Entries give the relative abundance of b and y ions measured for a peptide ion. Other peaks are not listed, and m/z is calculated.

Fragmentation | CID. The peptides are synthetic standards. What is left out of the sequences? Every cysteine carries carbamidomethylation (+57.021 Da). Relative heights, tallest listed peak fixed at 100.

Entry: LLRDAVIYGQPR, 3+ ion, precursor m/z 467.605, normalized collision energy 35
175.119 1 y1
192.142 1 b3++
200.619 1 y3++
227.175 1 b2
249.655 3 b4++
272.172 12 y2
285.174 1 b5++
310.661 87 y5++
334.708 23 b6++
367.203 62 y6++
383.277 3 b3
391.250 50 b7++
400.230 12 y3
416.737 12 y7++
452.256 1 y8++
457.252 85 y4
472.782 17 b8++
498.303 1 b4
501.293 10 b9++
509.769 1 y9++
565.322 14 b10++
569.341 3 b5
587.820 10 y10++
613.848 1 b11++
620.315 100 y5
644.362 2 y11++
668.409 71 b6
733.399 13 y6
781.493 37 b7
832.468 6 y7
903.505 1 y8
944.556 1 b8
1001.578 1 b9
1018.532 1 y9
1129.636 1 b10

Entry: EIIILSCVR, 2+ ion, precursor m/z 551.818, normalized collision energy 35
175.119 5 y1
243.134 13 b2
261.129 1 y4++
274.187 5 y2
356.218 16 b3
374.213 6 y6++
430.755 14 y7++
434.218 24 y3
469.302 25 b4
487.297 5 y8++
521.250 100 y4
582.386 23 b5
634.334 97 y5
669.418 11 b6
747.418 50 y6
829.449 3 b7
860.502 36 y7
928.517 7 b8
973.586 1 y8

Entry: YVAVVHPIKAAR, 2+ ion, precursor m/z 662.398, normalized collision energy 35
246.156 1 y2
263.139 18 b2
317.193 7 y3
328.216 4 y6++
334.176 30 b3
335.190 5 b6++
383.716 1 b7++
396.746 11 y7++
433.245 34 b4
440.258 3 b8++
445.288 3 y4
446.280 9 y8++
495.814 26 y9++
504.305 12 b9++
531.333 66 y10++
532.313 14 b5
558.372 6 y5
575.343 5 b11++
580.867 12 y11++
655.425 94 y6
669.372 11 b6
766.425 2 b7
792.484 100 y7
879.509 2 b8
891.552 65 y8
990.621 9 y9
1007.604 4 b9
1061.658 20 y10
1078.641 1 b10
1149.678 29 b11
1160.726 1 y11

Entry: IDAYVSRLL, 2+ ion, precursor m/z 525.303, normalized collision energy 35
229.118 21 b2
245.186 11 y2
294.197 1 y5++
300.155 16 b3
401.287 24 y3
403.214 24 b7++
411.248 5 y7++
459.756 100 b8++
463.219 19 b4
468.761 19 y8++
488.319 59 y4
562.287 19 b5
587.388 56 y5
649.319 4 b6
750.451 22 y6
805.420 23 b7
821.488 32 y7
918.504 20 b8
936.515 6 y8